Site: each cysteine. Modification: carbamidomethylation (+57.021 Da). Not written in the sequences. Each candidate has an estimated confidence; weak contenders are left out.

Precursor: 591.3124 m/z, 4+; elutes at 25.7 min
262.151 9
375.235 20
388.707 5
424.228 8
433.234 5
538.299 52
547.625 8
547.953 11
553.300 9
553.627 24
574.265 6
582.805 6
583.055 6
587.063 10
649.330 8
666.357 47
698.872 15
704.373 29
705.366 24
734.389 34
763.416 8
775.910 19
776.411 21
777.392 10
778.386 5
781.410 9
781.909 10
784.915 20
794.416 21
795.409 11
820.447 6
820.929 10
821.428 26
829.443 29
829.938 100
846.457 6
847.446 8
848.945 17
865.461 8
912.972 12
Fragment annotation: y2 +SR at 262.151; y3 +L at 375.235; y4 +Y at 538.299; y5 +Q at 666.357; y6 +Q at 794.416; y14^2 at 781.410; y15^2 +P at 829.938; y15^3 at 553.627; b6 at 704.373; b13^2 at 698.872; b14^2 +A at 734.389; b15^2 +T at 784.915; b16^2 +Q at 848.945; b17^2 +Q at 912.972; y5-17 at 649.330; y6-18 at 776.411; y6-17 at 777.392; y6-18^2 at 388.707; y15-18^2 at 820.929; y15-17^2 at 821.428; b5-17 at 574.265; b15-18^2 at 775.910; y14^2 iso1 at 781.909
Call: KQNGYIPGVRPGQ[Deamidated]ATQQYLSR [moderate, 80%]
Measured neutral mass: 2361.220 Da

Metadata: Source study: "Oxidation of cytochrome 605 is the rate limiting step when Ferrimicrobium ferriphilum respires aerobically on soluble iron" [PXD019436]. The sample analysed here came from Ferrimicrobium acidiphilum DSM 19497. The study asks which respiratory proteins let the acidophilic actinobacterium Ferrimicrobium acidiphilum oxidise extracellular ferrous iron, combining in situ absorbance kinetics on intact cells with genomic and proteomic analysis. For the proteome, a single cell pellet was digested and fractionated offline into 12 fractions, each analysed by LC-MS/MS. The proteins were cleaved with trypsin. The instrument in this experiment was Orbitrap Fusion; ions were fragmented by HCD.